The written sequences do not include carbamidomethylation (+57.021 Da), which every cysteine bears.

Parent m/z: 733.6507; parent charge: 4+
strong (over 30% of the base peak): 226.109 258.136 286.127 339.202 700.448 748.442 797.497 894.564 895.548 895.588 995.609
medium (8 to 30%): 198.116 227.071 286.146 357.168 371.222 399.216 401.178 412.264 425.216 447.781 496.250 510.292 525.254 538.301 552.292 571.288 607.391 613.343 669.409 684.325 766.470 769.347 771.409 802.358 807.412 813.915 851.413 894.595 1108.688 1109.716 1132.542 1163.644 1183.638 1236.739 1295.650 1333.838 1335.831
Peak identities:
* 700.45 = y6
* 797.50 = y7 +P
* 894.56 = y8 +P
* 447.78 = y8(2+)
* 995.61 = y9 +T
* 1108.69 = y10 +I
* 1236.74 = y11 +Q
* 286.15 = b3 +DGL
* 339.20 = internal PQI
Ranked matches: {"DGLLGDILQDLNTETPQITPPPVMILK": "about even"}

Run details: Origin (species): Homo sapiens. The sample: strain: 414C2 induced pluripotent stem cell line; material: cells. The peptides come from proteins digested with trypsin. Data were collected on TripleTOF 5600.